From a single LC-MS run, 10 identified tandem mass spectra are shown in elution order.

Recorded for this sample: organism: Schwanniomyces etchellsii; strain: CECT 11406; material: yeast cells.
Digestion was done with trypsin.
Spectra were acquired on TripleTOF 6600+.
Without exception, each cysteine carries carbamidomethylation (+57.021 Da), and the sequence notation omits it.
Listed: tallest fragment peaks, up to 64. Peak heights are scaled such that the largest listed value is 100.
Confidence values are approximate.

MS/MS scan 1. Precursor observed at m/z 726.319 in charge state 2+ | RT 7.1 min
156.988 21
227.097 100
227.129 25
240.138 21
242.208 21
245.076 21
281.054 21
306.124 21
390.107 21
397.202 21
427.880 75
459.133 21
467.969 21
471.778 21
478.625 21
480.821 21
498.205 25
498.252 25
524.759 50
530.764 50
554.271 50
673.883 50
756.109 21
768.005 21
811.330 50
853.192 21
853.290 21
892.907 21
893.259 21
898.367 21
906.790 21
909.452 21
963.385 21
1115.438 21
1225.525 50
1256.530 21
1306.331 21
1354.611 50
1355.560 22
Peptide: PEVVESTM[+15.9949]SEDGR (fairly high)
PTMs: oxidation on M8
Elemental formula: C57H94N16O26S
Bonds covered: 3 of 12
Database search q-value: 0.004
Assignments: b5 at 554.271, y7 at 811.330, y8 at 898.367, y11 at 1225.525

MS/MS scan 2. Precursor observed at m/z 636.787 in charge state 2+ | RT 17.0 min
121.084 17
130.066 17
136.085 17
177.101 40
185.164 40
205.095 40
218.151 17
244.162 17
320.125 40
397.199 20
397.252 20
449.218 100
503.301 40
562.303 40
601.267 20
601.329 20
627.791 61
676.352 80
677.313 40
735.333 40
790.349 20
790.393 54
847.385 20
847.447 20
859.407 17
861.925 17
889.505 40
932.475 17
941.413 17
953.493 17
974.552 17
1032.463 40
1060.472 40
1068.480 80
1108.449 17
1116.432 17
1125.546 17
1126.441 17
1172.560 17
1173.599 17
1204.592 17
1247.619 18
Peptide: GFDYNNICAAK (high)
PTMs: only the fixed ones
Elemental formula: C55H81N15O18S
Bonds covered: 8 of 10
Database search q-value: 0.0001
Assignments: a2 at 177.101, b2 at 205.095, y2 at 218.151, b3 at 320.125, y4 at 449.218, y5 at 562.303, p-H2O++ at 627.791, y6 at 676.352, y7 at 790.393, y9 at 1068.480, b10-H2O at 1108.449, b10 at 1126.441

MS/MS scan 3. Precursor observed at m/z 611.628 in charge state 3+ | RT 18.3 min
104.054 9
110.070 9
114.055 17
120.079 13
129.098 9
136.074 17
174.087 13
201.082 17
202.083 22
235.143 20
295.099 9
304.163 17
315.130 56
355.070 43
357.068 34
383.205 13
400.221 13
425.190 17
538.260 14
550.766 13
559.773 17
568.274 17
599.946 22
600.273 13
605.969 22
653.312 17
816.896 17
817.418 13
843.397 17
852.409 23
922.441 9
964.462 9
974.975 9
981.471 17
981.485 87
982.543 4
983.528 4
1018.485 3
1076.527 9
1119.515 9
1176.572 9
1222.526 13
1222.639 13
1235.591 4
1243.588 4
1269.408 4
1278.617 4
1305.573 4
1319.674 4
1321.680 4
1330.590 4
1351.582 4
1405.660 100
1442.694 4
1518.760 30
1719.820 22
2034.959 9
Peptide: [+42.0106]-ASNITWHPNLSHEER (high)
PTMs: acetylation on the N-terminus
Elemental formula: C79H117N25O26
Bonds covered: 8 of 14
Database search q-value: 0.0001
Assignments: imm(H) at 110.070, b1 at 114.055, y2 at 304.163, b3 at 315.130, internal TWH at 425.190, y9-H2O++ at 550.766, y9++ at 559.773, y13++ at 816.896, b7 at 852.409, y8-NH3 at 964.462, y8 at 981.471, b10 at 1176.572, y11 at 1405.660, y12 at 1518.760, y14 at 1719.820

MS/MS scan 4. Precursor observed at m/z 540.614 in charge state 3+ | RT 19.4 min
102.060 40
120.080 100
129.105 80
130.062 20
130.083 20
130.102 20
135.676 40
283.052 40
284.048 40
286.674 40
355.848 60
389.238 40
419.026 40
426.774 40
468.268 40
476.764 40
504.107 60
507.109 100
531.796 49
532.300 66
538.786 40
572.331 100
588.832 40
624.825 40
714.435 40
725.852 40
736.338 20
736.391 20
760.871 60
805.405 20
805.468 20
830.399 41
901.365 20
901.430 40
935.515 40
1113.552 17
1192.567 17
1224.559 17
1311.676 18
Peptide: VVTQSAEDAFPSQLK (fairly high)
PTMs: none
Elemental formula: C71H114N18O25
Bonds covered: 5 of 14
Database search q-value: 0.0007
Assignments: imm(F) at 120.080, y1-NH3 at 130.083, y5++ at 286.674, y5 at 572.331, y14++ at 760.871, b8 at 830.399, b9 at 901.430, y11 at 1192.567

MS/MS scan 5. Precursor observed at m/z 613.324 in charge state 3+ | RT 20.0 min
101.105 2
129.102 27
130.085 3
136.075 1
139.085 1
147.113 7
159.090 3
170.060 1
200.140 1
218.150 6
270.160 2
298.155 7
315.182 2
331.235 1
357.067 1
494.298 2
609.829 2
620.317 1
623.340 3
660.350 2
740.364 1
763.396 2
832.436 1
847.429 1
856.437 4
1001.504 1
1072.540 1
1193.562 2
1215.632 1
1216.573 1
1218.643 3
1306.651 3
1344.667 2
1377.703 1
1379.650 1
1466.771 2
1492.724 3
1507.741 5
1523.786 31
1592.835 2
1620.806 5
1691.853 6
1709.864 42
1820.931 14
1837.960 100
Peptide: KWGFTPLNRDEYIAK (high)
PTMs: none
Elemental formula: C86H128N22O23
Bonds covered: 10 of 14
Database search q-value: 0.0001
Assignments: a1 at 101.105, y1-H2O at 129.102, y1-NH3 at 130.085, imm(Y) at 136.075, y1 at 147.113, imm(W) at 159.090, y2-H2O at 200.140, y2 at 218.150, b2-NH3 at 298.155, b2 at 315.182, y3 at 331.235, y4 at 494.298, y10++ at 609.829, b5 at 620.317, y5 at 623.340, y11++ at 660.350, b10 at 1215.632, y10 at 1218.643, b11 at 1344.667, y12 at 1466.771, b12 at 1507.741, y13 at 1523.786, b13 at 1620.806, b14 at 1691.853, y14 at 1709.864, p at 1837.960

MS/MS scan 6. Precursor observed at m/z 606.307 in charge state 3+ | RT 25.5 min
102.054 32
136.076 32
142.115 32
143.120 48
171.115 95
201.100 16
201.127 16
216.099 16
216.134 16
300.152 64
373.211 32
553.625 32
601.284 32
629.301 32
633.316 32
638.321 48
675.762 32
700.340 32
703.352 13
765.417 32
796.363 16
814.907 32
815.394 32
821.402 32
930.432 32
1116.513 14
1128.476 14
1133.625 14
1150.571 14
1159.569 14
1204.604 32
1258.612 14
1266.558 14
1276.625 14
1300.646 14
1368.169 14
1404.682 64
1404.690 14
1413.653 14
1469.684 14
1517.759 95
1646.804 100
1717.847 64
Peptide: VAELEADVEDLRGLCK (fairly high)
PTMs: only the fixed ones
Elemental formula: C76H129N21O28S
Bonds covered: 6 of 15
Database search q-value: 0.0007
Assignments: imm(E) at 102.054, a2 at 143.120, b2 at 171.115, b3 at 300.152, y11++ at 638.321, y14-H2O++ at 814.907, y14-NH3++ at 815.394, y10 at 1204.604, y11-NH3 at 1258.612, y12 at 1404.682, y13 at 1517.759, y14 at 1646.804, y15 at 1717.847

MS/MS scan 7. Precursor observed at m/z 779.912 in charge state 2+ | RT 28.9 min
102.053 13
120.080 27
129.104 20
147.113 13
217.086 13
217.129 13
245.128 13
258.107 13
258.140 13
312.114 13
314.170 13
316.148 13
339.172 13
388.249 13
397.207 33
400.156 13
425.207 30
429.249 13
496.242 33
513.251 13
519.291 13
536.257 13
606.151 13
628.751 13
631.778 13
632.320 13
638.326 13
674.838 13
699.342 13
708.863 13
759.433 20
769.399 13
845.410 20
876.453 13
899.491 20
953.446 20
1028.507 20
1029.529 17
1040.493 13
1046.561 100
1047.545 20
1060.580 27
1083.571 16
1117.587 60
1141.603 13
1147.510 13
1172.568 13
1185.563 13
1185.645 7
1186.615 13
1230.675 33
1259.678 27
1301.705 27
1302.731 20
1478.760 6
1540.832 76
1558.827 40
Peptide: QEALAGLDEIMIQK (high)
PTMs: none
Elemental formula: C67H115N17O23S
Bonds covered: 8 of 13
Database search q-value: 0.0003
Assignments: imm(E) at 102.053, y1 at 147.113, b2 at 258.107, y2-NH3 at 258.140, b3-NH3 at 312.114, internal EAL at 314.170, y3 at 388.249, b4-NH3 at 425.207, b5-NH3 at 496.242, y4 at 519.291, y7 at 876.453, y9-NH3 at 1029.529, y9 at 1046.561, y10 at 1117.587, y11 at 1230.675, y12 at 1301.705

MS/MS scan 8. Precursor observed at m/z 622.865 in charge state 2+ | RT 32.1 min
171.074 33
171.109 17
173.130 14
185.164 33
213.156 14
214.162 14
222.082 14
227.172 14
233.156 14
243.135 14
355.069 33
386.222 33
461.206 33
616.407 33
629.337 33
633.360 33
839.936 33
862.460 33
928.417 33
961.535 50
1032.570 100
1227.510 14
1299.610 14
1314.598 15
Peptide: VLAVDMLSGVIK (fairly high)
PTMs: none
Elemental formula: C56H101N13O16S
Bonds covered: 4 of 11
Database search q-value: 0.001
Assignments: a2 at 185.164, b2 at 213.156, y6 at 616.407, b6 at 629.337, y8 at 862.460, y9 at 961.535, y10 at 1032.570

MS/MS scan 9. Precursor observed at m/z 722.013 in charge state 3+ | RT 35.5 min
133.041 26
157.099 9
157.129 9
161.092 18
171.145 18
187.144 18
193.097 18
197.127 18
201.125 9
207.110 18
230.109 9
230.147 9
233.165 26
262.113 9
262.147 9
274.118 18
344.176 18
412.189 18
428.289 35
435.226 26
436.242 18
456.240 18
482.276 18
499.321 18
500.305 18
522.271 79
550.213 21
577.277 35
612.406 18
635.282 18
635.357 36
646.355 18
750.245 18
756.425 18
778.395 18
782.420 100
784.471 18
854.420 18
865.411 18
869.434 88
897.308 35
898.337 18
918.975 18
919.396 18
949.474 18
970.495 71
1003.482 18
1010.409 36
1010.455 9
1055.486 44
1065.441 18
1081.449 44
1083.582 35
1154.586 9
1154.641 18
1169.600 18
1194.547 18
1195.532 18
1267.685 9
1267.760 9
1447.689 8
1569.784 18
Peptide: LFNDSCCIALTSFISPYR (fairly high)
PTMs: only the fixed ones
Elemental formula: C96H146N24O29S2
Bonds covered: 8 of 17
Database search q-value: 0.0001
Assignments: a2 at 233.165, y7++ at 435.226, y4 at 522.271, y5 at 635.357, y6 at 782.420, b7 at 897.308, y8 at 970.495, b8 at 1010.409, b9 at 1081.449, y9 at 1083.582, y10 at 1154.641, b10 at 1194.547, y11 at 1267.685, y13-H2O at 1569.784

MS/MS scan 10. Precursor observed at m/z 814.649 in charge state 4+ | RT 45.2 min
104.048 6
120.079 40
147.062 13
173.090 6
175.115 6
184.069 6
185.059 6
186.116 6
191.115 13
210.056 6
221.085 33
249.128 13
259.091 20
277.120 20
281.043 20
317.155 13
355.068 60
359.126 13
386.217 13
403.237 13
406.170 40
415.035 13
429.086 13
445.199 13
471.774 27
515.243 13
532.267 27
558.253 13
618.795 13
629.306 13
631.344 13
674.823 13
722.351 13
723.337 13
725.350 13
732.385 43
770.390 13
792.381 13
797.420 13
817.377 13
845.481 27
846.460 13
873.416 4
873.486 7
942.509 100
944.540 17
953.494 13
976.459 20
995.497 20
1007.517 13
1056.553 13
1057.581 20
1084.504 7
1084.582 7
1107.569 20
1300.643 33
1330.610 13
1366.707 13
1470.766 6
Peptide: EFFAQVNSAIEEFAATSIDENPLTVEQQK (fairly high)
PTMs: none
Elemental formula: C144H219N35O51
Bonds covered: 10 of 28
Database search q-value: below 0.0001
Assignments: imm(F) at 120.079, a2 at 249.128, b2 at 277.120, y3 at 403.237, b3-H2O at 406.170, y8++ at 471.774, y4-NH3 at 515.243, y4 at 532.267, y5 at 631.344, b6 at 722.351, y6 at 732.385, y7 at 845.481, y8 at 942.509, b9-H2O at 976.459, y9 at 1056.553, y11 at 1300.643